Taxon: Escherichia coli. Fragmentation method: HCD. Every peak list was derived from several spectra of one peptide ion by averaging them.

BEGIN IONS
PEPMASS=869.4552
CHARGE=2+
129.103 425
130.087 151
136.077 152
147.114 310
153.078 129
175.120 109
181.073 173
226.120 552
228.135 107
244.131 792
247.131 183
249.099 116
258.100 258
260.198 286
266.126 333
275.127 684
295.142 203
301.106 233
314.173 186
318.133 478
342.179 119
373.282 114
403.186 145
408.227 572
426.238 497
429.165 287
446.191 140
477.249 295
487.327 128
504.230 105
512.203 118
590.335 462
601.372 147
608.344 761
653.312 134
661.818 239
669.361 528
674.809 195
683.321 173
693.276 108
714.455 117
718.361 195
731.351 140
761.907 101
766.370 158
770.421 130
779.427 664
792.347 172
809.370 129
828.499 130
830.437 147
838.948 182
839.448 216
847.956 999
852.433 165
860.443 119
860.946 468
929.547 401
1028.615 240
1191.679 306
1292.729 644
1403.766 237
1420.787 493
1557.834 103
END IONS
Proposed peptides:
- [+43.0058]-HHQTYVTNLNNLIK (prob. 99%)
PTMs: carbamylation on the N-terminus; Molecular formula: C76H120N24O23; Monoisotopic mass: 1736.8958 Da; Share of listed intensity explained: 47%; Source protein: Superoxide dismutase [Fe] (sodB, P0AGD3); Residues: 31-44; Protein's organism: Escherichia coli; Stretches of unproven order: none
Matched peaks: 779.427 -> y13^2, 1292.729 -> y11, 1420.787 -> y12, 318.133 -> b2, 860.946 -> precursor-17^2, 129.103 -> y1-18, 929.547 -> y8, 266.126 -> internal-HQ, 147.114 -> y1, 1191.679 -> y10, 429.165 -> b3-17, 260.198 -> y2, 1028.615 -> y9, 1403.766 -> y12-17, 674.809 -> b11-17^2, 181.073 -> b1, 683.321 -> b11^2, 792.347 -> b6-17, 136.077 -> Y immonium, 130.087 -> y1-17, 601.372 -> y5, 446.191 -> b3, 731.351 -> b12-17^2, 770.421 -> y13-18^2, 828.499 -> y7, 153.078 -> a1, 809.370 -> b6, 487.327 -> y4, 342.179 -> internal-NLN, 714.455 -> y6, 373.282 -> y3, 693.276 -> b5-17, 228.135 -> internal-NL, 1557.834 -> y13